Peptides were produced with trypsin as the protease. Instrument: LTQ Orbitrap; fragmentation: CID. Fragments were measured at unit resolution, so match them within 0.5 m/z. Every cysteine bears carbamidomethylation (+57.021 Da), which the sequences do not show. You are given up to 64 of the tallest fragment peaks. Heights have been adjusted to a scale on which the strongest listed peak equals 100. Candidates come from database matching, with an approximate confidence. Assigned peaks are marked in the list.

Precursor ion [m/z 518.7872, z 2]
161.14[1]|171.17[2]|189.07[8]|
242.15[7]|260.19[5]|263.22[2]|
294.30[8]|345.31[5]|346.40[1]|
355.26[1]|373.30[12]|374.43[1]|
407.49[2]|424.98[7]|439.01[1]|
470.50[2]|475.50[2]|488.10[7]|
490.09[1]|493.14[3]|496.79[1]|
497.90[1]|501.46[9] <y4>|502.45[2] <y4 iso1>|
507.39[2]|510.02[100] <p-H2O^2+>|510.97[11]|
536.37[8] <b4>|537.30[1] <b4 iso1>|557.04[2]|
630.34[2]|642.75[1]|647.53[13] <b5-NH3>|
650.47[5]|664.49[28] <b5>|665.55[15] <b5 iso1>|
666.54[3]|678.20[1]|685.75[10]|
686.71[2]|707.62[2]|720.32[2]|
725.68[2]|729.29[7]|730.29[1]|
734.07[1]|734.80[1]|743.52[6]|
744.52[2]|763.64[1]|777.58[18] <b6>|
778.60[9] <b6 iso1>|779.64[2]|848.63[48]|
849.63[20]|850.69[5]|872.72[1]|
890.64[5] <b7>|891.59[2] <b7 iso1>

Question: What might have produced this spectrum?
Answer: YENEKLIK
How sure: 90%
Other possibilities: none found

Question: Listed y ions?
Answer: y4.

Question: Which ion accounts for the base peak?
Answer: The signal at m/z 510.02 corresponds to p-H2O^2+, namely the whole peptide after loss of water.

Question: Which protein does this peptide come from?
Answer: Interferon-induced helicase C domain-containing protein 1 (Ifih1, Q8R5F7), residues 696 to 703.

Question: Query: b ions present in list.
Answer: b4, b5, b6 and b7.